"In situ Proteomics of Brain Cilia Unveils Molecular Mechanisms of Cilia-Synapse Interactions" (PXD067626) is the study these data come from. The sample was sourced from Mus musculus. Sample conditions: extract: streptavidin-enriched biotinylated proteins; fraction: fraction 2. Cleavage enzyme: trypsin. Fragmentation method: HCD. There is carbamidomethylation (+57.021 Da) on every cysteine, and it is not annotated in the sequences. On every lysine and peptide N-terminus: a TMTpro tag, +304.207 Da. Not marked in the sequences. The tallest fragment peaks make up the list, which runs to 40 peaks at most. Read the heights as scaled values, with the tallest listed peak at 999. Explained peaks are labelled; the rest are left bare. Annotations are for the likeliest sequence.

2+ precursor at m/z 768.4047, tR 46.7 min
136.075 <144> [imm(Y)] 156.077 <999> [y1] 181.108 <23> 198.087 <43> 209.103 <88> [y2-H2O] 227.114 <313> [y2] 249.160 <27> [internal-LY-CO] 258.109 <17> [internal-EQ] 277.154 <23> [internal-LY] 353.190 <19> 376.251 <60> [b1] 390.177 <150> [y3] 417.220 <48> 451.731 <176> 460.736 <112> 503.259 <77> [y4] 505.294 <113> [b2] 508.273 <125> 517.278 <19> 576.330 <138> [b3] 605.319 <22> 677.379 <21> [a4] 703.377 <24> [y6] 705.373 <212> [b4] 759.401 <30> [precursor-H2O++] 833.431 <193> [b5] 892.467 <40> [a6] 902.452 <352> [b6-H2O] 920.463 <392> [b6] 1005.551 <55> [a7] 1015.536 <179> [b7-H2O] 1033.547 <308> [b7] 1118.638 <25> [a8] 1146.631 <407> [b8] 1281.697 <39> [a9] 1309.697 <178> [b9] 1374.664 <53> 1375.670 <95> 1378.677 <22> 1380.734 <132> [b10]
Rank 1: AEAEQSILYAH - 0.99
PTMs: only the fixed ones
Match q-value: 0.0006
From protein: Zinc finger ZZ-type and EF-hand domain-containing protein 1 (Zzef1, Q5SSH7)
Position in protein: 708-718
Taxon: Mus musculus
Cleavage: one end was not made by the enzyme
Order not shown by the fragments: none